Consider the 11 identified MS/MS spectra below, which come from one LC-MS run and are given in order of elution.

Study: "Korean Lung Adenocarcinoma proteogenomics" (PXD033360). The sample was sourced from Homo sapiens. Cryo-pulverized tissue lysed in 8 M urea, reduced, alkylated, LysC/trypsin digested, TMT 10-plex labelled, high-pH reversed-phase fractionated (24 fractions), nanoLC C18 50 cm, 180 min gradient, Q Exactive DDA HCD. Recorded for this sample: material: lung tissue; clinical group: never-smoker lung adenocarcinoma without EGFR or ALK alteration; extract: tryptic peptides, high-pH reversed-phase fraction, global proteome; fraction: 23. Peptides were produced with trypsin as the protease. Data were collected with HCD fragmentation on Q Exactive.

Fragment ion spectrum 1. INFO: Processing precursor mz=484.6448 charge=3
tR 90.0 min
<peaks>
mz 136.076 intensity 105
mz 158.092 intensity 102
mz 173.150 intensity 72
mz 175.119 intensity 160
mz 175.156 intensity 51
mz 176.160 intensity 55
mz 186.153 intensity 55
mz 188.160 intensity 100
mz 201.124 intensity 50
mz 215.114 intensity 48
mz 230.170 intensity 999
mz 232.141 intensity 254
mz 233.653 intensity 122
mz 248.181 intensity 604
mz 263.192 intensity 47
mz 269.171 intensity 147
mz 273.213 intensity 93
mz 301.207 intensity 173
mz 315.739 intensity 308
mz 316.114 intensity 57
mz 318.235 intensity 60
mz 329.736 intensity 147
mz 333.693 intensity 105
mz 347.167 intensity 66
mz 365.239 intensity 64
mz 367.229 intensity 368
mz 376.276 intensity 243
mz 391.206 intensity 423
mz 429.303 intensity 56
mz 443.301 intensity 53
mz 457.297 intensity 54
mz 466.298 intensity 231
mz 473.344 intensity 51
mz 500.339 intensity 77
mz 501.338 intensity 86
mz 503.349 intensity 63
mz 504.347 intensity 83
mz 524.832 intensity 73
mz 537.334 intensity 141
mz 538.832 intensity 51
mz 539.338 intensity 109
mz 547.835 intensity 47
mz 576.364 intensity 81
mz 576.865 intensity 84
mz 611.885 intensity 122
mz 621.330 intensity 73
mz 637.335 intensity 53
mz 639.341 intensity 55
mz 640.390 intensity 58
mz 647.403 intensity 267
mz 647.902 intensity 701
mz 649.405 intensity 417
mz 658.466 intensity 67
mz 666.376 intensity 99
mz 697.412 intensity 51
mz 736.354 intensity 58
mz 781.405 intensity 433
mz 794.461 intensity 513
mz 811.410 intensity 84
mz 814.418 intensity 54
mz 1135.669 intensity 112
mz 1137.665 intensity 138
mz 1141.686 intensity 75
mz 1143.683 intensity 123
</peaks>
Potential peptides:
- [TMT6plex]-AK[TMT6plex]PGTYK[TMT6plex] [high, 99%]
Matched intensity: 28%
Identified fragments: 230.170 cleaved tag, 794.461 y5, 376.276 y1, 301.207 b1, 329.736 b2++, 539.338 y2, 136.076 Y immonium, 273.213 a1, 576.865 y6++ isotope, 576.364 y6++, 658.466 b2, 640.390 y3, 457.297 b5++, 697.412 y4, 538.832 b6++

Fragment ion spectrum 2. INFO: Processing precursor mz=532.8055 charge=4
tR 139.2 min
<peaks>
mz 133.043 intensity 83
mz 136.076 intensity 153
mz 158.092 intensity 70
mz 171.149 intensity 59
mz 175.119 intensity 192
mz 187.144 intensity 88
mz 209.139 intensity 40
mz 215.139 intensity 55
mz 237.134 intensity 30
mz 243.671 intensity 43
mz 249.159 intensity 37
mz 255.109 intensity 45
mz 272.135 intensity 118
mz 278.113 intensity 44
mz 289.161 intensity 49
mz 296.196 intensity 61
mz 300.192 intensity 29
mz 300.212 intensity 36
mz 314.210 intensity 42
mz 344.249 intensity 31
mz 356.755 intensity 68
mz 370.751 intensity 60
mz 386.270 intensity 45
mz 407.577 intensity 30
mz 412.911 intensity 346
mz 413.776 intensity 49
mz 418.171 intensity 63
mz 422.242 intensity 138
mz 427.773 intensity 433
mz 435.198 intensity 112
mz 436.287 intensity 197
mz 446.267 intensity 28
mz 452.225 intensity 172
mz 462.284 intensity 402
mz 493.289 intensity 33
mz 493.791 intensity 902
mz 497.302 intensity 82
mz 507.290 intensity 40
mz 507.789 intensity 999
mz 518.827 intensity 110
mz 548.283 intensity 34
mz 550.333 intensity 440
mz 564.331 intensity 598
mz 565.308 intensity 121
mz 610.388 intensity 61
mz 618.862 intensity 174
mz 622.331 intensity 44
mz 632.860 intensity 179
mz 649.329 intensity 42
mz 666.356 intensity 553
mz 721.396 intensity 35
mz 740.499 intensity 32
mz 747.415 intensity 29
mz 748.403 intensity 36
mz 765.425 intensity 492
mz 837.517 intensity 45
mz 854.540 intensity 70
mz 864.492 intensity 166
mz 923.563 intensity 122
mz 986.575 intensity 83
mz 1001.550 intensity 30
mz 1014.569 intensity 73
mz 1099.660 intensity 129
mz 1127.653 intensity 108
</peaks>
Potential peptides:
- [TMT6plex]-RQLLNC[Carbamidomethyl]LHVVTLYNR [high, 99%]
Matched intensity: 64% | Organism: Homo sapiens
Identified fragments: 507.789 b6++, 564.331 b7++, 666.356 y5, 765.425 y6, 427.773 b5++, 175.119 y1, 632.860 b8++, 452.225 y3, 864.492 y7, 136.076 Y immonium, 422.242 b8+++, 1099.660 a7, 565.308 y4, 272.135 y2-NH3, 435.198 y3-NH3, 1127.653 b7, 187.144 int(TL-CO), 986.575 a6, 133.043 C(cam) immonium, 497.302 b2-NH3, 1014.569 b6, 158.092 y1-NH3, 854.540 b5, 610.388 b3-NH3, 370.751 b4++, 215.139 int(TL), 289.161 y2, 386.270 b1, 837.517 b5-NH3, 278.113 int(YN), 649.329 y5-NH3, 314.210 b3++, 209.139 int(HV-CO), 748.403 y6-NH3, 548.283 y4-NH3, 740.499 b4, 237.134 int(HV), 1001.550 y8, 300.192 int(VVT), 747.415 y6-H2O

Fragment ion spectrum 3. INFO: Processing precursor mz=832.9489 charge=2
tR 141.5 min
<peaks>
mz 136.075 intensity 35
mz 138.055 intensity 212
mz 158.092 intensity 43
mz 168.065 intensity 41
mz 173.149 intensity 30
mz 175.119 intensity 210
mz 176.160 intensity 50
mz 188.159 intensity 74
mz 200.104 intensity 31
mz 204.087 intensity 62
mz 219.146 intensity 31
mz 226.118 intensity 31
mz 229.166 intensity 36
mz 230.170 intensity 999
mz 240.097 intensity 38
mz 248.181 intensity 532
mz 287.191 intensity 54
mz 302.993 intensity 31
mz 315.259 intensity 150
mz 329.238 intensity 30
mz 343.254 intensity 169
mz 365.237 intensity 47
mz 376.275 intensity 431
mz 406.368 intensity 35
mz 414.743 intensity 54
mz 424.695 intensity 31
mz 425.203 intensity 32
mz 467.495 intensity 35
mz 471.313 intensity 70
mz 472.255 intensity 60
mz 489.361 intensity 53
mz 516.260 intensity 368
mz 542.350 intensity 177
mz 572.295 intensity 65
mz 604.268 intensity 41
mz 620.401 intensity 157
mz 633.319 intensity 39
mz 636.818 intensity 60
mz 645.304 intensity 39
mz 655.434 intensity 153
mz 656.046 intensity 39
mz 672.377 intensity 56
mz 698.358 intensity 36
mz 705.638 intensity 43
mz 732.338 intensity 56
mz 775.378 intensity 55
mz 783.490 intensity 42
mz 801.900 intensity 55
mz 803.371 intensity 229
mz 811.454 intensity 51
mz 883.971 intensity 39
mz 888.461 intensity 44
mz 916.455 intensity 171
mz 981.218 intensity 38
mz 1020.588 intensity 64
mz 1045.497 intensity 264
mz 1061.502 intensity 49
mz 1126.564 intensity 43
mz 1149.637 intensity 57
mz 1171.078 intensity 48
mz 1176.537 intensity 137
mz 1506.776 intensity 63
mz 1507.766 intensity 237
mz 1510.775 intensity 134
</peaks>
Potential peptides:
- [TMT6plex]-GNDESAIEMIK[TMT6plex] [high, 99%]
Matched intensity: 46% | Organism: Homo sapiens
Identified fragments: 230.170 cleaved tag, 376.275 y1, 516.260 b3, 1045.497 b8, 803.371 b6, 916.455 b7, 620.401 y3, 1176.537 b9, 1020.588 y7, 1149.637 y8, 732.338 b5, 775.378 a6, 287.191 b1, 489.361 y2, 888.461 a7, 645.304 b4

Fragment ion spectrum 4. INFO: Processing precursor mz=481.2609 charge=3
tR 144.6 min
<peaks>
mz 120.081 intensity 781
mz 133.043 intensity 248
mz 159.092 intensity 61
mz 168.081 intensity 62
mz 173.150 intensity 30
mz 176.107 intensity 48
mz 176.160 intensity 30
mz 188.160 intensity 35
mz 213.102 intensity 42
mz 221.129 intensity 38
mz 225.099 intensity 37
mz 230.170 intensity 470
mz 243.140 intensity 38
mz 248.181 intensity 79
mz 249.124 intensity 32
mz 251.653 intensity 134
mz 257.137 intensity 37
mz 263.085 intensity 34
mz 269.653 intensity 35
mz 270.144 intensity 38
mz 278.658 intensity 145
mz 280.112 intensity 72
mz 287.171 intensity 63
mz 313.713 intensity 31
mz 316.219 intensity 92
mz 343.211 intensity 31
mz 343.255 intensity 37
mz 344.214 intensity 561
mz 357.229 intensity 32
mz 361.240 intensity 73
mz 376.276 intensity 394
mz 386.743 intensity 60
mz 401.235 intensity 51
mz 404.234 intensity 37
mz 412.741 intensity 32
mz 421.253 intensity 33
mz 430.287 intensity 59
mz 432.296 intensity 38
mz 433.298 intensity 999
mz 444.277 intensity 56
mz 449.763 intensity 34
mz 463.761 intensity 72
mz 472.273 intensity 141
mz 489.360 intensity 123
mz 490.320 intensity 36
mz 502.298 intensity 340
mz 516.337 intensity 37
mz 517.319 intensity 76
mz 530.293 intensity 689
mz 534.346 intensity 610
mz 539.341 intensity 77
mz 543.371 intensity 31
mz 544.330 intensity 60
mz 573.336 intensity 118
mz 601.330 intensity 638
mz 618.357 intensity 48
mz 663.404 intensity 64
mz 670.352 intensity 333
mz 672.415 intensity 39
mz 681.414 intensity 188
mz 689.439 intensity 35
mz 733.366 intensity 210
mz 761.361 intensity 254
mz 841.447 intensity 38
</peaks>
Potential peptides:
- [TMT6plex]-NWAC[Carbamidomethyl]FTGK[TMT6plex] [high, 99%]
Matched intensity: 73% | Organism: Homo sapiens
Identified fragments: 433.298 y2, 120.081 F immonium, 530.293 b2, 601.330 b3, 534.346 y3, 344.214 b1, 230.170 cleaved tag, 376.276 y1, 502.298 a2, 761.361 b4, 133.043 C(cam) immonium, 733.366 a4, 681.414 y4, 573.336 a3, 316.219 a1, 517.319 y3-NH3, 663.404 y4-H2O, 159.092 W immonium, 841.447 y5, 221.129 int(FT-CO), 516.337 y3-H2O, 249.124 int(FT)

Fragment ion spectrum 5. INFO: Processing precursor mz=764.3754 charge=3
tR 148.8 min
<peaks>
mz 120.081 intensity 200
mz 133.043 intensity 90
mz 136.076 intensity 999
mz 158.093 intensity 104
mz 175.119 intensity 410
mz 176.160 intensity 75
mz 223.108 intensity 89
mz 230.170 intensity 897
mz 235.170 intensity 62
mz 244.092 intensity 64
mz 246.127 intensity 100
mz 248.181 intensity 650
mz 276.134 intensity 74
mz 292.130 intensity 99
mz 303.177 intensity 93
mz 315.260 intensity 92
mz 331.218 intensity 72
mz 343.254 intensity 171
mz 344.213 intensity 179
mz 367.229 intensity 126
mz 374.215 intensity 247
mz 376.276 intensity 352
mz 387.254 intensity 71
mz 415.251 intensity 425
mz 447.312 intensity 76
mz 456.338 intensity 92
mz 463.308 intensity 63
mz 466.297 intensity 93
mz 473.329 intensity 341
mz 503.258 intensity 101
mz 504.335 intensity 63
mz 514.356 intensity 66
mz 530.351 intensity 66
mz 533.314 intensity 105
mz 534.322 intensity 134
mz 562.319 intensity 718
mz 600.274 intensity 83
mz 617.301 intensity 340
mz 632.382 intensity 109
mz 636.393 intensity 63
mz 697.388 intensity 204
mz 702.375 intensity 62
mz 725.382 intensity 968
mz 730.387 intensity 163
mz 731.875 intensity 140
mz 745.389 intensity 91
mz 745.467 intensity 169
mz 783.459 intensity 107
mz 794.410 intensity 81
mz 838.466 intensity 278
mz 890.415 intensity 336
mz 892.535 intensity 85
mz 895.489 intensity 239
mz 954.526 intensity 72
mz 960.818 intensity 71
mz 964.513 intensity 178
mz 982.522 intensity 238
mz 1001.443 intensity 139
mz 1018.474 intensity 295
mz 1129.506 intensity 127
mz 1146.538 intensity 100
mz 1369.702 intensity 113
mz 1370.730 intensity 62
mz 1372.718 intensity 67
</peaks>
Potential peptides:
- [TMT6plex]-NAFYIGSYQQC[Carbamidomethyl]INEAQR [high, 99%]
Matched intensity: 68% | Organism: Homo sapiens
Identified fragments: 136.076 Y immonium, 725.382 b4, 230.170 cleaved tag, 562.319 b3, 415.251 b2, 175.119 y1, 617.301 y5, 890.415 y7, 1018.474 y8, 838.466 b5, 374.215 y3, 895.489 b6, 982.522 b7, 697.388 a4, 120.081 F immonium, 344.213 b1, 964.513 b7-H2O, 730.387 y6, 1001.443 y8-NH3, 534.322 a3, 1129.506 y9-NH3, 158.093 y1-NH3, 503.258 y4, 1146.538 y9, 292.130 int(YQ), 303.177 y2, 133.043 C(cam) immonium, 600.274 y5-NH3, 954.526 a7, 387.254 a2, 244.092 int(NE)

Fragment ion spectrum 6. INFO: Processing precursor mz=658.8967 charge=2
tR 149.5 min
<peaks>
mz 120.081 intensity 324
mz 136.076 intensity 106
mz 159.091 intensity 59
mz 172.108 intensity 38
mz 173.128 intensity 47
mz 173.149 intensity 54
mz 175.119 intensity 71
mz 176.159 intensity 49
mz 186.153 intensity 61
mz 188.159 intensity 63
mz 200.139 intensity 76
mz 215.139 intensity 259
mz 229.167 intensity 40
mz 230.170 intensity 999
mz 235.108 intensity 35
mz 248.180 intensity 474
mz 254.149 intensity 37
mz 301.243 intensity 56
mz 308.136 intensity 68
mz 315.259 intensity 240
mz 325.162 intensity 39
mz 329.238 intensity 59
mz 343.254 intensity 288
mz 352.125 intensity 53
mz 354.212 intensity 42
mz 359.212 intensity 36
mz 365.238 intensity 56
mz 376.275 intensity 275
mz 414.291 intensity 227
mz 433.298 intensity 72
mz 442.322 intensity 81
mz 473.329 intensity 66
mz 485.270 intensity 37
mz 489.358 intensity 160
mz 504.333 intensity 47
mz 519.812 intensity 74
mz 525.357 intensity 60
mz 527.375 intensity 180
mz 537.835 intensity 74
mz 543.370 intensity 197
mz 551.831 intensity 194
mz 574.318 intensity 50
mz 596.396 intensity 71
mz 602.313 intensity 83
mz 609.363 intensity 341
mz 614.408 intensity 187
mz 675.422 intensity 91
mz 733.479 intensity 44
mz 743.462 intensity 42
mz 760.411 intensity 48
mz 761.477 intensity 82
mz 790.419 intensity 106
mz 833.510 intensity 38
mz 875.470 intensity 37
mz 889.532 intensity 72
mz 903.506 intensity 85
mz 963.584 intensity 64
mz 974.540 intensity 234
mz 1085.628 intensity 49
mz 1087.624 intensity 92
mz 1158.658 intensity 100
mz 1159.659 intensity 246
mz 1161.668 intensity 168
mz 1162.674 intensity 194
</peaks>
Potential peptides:
- [TMT6plex]-IALSFQGRPV [high, 99%]
Matched intensity: 47% | Organism: Homo sapiens
Identified fragments: 230.170 cleaved tag, 120.081 F immonium, 343.254 b1, 215.139 y2, 315.259 a1, 974.540 y9, 414.291 b2, 551.831 b8++, 614.408 b4, 527.375 b3, 790.419 y7, 903.506 y8, 761.477 b5, 889.532 b6, 596.396 b4-H2O, 1085.628 b8-NH3, 733.479 a5, 743.462 b5-H2O, 354.212 y3-NH3

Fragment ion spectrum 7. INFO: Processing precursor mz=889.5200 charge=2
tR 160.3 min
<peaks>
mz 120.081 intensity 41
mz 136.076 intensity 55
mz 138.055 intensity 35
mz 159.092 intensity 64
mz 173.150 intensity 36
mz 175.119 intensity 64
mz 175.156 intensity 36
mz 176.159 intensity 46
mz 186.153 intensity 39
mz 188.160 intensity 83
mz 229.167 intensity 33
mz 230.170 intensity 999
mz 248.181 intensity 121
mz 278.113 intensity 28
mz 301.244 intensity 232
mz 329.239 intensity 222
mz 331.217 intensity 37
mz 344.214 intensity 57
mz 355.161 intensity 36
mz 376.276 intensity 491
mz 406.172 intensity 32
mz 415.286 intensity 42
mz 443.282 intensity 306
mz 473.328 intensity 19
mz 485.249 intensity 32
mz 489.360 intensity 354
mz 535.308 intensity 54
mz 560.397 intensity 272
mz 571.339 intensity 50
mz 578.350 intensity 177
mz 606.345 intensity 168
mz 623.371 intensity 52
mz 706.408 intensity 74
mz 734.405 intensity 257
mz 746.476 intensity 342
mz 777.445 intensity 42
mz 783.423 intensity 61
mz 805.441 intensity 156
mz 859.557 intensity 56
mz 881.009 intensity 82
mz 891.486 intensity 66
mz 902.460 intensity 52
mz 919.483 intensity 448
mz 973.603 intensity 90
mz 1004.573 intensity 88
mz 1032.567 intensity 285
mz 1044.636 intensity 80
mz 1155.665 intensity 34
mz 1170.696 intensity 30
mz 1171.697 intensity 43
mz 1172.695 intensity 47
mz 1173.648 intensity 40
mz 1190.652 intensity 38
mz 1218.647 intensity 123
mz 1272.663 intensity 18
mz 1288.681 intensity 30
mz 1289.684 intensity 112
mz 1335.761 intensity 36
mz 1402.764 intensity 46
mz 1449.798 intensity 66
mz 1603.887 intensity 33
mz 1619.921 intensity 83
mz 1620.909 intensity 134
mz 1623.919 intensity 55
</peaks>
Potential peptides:
- [TMT6plex]-VNYQANIWALK[TMT6plex] [high, 99%]
Matched intensity: 82% | Organism: Homo sapiens
Identified fragments: 230.170 cleaved tag, 376.276 y1, 919.483 b6, 489.360 y2, 746.476 y4, 443.282 b2, 1032.567 b7, 560.397 y3, 734.405 b4, 301.244 a1, 329.239 b1, 578.350 a3, 606.345 b3, 805.441 b5, 1218.647 b8, 1289.684 b9, 973.603 y6, 1004.573 a7, 881.009 parent-NH3++, 1044.636 y7, 706.408 a4, 1449.798 y10, 891.486 a6, 159.092 W immonium, 859.557 y5, 136.076 Y immonium, 902.460 b6-NH3, 1172.695 y8, 1402.764 b10, 415.286 a2, 777.445 a5, 1190.652 a8, 1335.761 y9, 1155.665 y8-NH3, 406.172 int(NYQ), 485.249 int(ANIW), 278.113 int(NY), 1272.663 b9-NH3

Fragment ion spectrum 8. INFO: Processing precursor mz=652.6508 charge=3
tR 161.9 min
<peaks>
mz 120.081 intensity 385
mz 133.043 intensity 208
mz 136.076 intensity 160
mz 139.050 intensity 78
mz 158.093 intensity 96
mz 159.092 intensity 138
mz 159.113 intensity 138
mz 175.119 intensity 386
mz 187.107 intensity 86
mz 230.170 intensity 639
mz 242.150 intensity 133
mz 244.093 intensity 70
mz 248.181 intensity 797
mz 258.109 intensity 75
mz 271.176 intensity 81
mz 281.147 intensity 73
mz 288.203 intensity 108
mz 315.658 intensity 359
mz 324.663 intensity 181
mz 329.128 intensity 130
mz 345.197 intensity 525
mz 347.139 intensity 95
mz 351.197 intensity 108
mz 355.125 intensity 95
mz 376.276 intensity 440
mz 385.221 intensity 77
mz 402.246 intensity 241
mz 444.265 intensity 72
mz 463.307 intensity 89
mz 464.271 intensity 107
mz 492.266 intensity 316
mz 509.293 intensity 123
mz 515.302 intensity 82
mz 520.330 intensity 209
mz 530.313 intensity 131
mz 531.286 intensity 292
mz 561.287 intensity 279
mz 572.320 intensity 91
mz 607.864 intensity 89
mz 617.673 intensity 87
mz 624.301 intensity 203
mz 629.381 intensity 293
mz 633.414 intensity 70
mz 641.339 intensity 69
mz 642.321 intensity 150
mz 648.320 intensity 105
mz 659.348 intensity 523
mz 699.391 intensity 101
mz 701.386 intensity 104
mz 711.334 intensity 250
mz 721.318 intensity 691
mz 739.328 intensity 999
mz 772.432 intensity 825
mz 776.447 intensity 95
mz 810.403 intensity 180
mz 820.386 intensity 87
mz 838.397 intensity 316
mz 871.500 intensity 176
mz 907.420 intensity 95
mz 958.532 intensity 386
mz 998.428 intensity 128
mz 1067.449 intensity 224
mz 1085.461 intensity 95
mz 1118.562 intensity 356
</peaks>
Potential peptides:
- [TMT6plex]-DFC[Carbamidomethyl]SVC[Carbamidomethyl]SVLQENLR [fairly high, 90%]
Matched intensity: 68% | Organism: Homo sapiens
Identified fragments: 739.328 b4, 772.432 y6, 721.318 b4-H2O, 230.170 cleaved tag, 345.197 b1, 659.348 y5, 958.532 y8, 175.119 y1, 120.081 F immonium, 1118.562 y9, 492.266 b2, 838.397 b5, 531.286 y4, 711.334 a4, 402.246 y3, 1067.449 b7-H2O, 133.043 C(cam) immonium, 624.301 a3, 810.403 a5, 871.500 y7, 642.321 y5-NH3, 159.113 int(SV-CO), 242.150 int(LQ), 329.128 int(C[Carbamidomethyl]SV-H2O), 998.428 b6, 288.203 y2, 464.271 a2, 158.093 y1-NH3, 1085.461 b7, 347.139 int(C[Carbamidomethyl]SV), 820.386 b5-H2O, 187.107 int(SV), 271.176 y2-NH3, 385.221 y3-NH3, 258.109 int(QE), 244.093 int(EN), 641.339 y5-H2O

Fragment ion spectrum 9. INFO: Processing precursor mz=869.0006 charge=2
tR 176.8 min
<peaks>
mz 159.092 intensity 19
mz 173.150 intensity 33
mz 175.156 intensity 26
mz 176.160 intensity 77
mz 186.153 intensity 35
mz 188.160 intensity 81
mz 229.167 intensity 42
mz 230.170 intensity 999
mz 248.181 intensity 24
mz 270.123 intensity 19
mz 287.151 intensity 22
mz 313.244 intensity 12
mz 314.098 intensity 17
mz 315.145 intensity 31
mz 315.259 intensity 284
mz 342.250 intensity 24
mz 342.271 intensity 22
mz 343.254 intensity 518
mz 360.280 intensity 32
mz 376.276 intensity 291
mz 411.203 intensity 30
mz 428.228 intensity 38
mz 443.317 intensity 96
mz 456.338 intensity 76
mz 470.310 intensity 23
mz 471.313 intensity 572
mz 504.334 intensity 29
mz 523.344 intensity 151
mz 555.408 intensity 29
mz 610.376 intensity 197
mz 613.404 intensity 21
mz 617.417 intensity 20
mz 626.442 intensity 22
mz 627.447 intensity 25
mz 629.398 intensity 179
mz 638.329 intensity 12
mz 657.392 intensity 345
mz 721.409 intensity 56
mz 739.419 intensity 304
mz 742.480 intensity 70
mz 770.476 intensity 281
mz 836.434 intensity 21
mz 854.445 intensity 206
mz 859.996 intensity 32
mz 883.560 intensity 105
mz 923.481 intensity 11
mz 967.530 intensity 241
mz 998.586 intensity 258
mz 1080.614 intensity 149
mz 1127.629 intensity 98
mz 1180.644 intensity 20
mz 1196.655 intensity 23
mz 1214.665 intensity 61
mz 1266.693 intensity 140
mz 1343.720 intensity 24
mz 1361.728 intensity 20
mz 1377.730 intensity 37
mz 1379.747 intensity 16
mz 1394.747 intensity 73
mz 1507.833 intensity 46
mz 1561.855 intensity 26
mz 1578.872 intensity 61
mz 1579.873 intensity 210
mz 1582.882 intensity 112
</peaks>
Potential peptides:
- [TMT6plex]-LQWLLDESFK[TMT6plex] [high, 99%]
Matched intensity: 83% | Organism: Homo sapiens
Identified fragments: 230.170 cleaved tag, 471.313 b2, 343.254 b1, 657.392 b3, 739.419 y4, 376.276 y1, 315.259 a1, 770.476 b4, 998.586 b6, 967.530 y6, 854.445 y5, 610.376 y3, 629.398 a3, 523.344 y2, 1080.614 y7, 1266.693 y8, 883.560 b5, 1127.629 b7, 443.317 a2, 1394.747 y9, 742.480 a4, 1214.665 b8, 721.409 y4-H2O, 428.228 int(QWL), 1377.730 y9-NH3, 859.996 parent-H2O++, 315.145 int(QW), 1343.720 b9-H2O, 1196.655 b8-H2O, 287.151 int(QW-CO), 836.434 y5-H2O, 1361.728 b9, 159.092 W immonium

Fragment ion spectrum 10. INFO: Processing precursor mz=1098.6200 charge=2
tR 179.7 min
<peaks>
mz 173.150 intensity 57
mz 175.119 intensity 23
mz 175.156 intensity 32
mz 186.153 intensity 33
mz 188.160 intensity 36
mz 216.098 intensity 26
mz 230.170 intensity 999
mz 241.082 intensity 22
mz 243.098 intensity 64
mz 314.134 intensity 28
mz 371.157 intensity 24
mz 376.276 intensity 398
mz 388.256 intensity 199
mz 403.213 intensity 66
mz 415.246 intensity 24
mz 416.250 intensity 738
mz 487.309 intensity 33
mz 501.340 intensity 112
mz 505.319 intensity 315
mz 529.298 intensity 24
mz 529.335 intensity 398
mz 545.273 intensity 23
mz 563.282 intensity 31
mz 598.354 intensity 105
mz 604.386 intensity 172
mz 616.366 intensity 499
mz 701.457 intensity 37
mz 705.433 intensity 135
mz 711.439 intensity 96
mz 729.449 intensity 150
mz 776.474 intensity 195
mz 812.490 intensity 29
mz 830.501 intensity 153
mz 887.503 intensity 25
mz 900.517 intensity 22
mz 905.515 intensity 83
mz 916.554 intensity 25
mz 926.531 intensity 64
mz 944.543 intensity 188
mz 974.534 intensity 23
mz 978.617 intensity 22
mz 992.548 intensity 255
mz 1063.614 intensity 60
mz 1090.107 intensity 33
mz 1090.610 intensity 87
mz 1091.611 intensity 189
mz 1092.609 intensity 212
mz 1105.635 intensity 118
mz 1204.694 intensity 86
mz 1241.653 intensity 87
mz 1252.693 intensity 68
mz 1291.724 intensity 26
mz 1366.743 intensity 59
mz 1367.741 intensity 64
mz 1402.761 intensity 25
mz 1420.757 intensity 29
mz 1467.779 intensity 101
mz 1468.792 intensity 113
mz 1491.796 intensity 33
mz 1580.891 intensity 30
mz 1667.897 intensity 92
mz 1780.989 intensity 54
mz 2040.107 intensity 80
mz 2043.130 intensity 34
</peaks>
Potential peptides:
- [TMT6plex]-WISLTNFISEATVEK[TMT6plex] [high, 99%]
Matched intensity: 89% | Organism: Homo sapiens
Identified fragments: 230.170 cleaved tag, 416.250 b1, 616.366 b3, 376.276 y1, 529.335 b2, 505.319 y2, 992.548 y7, 1092.609 b7 isotope, 388.256 a1, 776.474 y5, 1091.611 b7, 944.543 b6, 604.386 y3, 830.501 b5, 729.449 b4, 705.433 y4, 1105.635 y8, 1468.792 y11 isotope, 501.340 a2, 598.354 b3-H2O, 1467.779 y11, 711.439 b4-H2O, 1667.897 y13, 1204.694 b8, 905.515 y6, 1252.693 y9, 926.531 b6-H2O, 1367.741 y10 isotope, 1063.614 a7, 1366.743 y10, 1780.989 y14, 701.457 a4, 487.309 y2-H2O, 1090.107 parent-NH3++, 1491.796 b11, 812.490 b5-H2O, 1420.757 b10, 1291.724 b9, 216.098 int(TN), 887.503 y6-H2O, 1402.761 b10-H2O, 974.534 y7-H2O

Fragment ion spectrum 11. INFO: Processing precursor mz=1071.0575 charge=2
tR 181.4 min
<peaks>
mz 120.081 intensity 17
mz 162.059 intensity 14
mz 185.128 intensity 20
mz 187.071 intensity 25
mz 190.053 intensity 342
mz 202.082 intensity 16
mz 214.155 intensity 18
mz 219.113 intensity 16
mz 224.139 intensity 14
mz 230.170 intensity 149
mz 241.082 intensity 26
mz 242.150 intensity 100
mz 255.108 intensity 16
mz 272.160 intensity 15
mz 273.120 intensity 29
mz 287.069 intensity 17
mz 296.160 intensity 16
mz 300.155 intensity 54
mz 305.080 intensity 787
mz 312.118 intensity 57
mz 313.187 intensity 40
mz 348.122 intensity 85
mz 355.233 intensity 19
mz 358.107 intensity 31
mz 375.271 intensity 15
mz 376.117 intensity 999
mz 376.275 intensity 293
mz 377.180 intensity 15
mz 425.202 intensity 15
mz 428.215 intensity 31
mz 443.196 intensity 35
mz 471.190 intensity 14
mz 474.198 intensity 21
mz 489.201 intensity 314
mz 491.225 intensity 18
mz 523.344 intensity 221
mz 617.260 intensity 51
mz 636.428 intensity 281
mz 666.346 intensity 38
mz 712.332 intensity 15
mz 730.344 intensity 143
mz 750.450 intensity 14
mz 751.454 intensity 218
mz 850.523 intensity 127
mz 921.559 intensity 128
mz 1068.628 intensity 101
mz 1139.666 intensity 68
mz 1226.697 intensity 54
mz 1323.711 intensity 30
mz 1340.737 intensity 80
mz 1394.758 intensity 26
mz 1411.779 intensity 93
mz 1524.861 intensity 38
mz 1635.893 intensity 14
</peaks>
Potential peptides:
- [Acetyl]-M[Oxidation]DALQLANSAFAVDLFK[TMT6plex] [high, 99%]
Matched intensity: 97% | Organism: Homo sapiens
Identified fragments: 376.117 b3, 305.080 b2, 190.053 b1, 489.201 b4, 376.275 y1, 636.428 y3, 523.344 y2, 751.454 y4, 230.170 cleaved tag, 730.344 b6, 921.559 y6, 850.523 y5, 1068.628 y7, 242.150 int(LQ), 1411.779 y11, 348.122 a3, 1340.737 y10, 1139.666 y8, 312.118 b3-CH4SO, 300.155 int(DAL), 1226.697 y9, 617.260 b5, 313.187 int(ALQ), 666.346 b6-CH4SO, 1524.861 y12, 358.107 b3-H2O, 428.215 int(DALQ), 1323.711 y10-NH3, 273.120 int(ANS), 1394.758 y11-NH3, 241.082 b2-CH4SO, 187.071 int(DA), 185.128 int(AL), 355.233 int(LQL), 214.155 int(LQ-CO), 287.069 b2-H2O, 120.081 F immonium, 202.082 int(NS), 219.113 int(AF), 255.108 int(ANS-H2O), 377.180 int(SAFA), 425.202 b4-CH4SO, 712.332 b6-H2O, 471.190 b4-H2O, 1635.893 y13-NH3, 162.059 a1